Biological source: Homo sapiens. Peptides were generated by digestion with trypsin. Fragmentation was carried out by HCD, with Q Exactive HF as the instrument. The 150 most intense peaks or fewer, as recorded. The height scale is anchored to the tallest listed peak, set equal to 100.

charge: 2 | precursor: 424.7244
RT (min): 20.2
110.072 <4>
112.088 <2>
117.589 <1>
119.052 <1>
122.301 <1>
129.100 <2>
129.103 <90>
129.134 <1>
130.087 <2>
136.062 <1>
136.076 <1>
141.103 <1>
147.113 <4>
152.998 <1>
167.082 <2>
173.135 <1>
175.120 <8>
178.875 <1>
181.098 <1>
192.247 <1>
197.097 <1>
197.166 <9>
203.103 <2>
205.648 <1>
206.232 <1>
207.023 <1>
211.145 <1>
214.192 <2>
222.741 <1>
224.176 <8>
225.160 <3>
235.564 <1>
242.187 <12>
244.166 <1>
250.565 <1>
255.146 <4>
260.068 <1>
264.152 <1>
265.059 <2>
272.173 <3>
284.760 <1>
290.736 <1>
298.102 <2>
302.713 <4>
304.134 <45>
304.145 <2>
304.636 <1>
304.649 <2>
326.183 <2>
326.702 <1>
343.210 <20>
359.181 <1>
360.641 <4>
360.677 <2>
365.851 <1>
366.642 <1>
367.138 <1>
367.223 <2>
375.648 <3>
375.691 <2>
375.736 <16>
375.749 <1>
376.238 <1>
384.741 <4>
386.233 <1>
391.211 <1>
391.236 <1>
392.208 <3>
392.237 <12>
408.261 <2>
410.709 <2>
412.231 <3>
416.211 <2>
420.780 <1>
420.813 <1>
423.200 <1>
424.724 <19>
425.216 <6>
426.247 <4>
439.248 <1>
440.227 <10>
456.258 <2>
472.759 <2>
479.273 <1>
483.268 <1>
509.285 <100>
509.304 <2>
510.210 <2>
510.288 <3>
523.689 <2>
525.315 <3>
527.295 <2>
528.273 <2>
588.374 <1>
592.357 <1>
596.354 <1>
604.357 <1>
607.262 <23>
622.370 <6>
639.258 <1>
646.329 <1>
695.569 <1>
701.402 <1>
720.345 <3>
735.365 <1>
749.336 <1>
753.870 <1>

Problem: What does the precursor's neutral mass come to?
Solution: 847.434 Da, i.e. (m/z − 1.00728) × 2.

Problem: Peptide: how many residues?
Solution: The peptide has 7 residues.

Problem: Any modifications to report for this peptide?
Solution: Yes. Modification(s): phosphorylation on S4.

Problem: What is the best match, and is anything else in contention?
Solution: KLPS[Phospho]PAR
Conf.: 0.99

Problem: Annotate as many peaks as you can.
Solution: 112.09 imm(R-NH3), 175.12 y1, 211.15 int(LP), 214.19 a2, 224.18 b2-H2O, 225.16 b2-NH3, 242.19 b2, 255.15 y5-H3PO4 2+, 265.06 int(PS[Phospho]), 304.13 y5 2+, 304.64 y5 2+ 13C, 326.18 y3-NH3, 343.21 y3, 360.68 y6 2+, 375.74 parent-H3PO4 2+, 376.24 parent-H3PO4 2+ 13C, 408.26 b4-H3PO4, 412.23 y4-H3PO4, 416.21 parent-NH3 2+, 424.72 parent 2+, 509.29 y5-H3PO4, 510.21 y4, 510.29 y5-H3PO4 13C, 607.26 y5, 622.37 y6-H3PO4, 720.35 y6

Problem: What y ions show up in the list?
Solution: y1, y3, y4, y5 and y6.

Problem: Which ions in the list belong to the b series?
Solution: b2.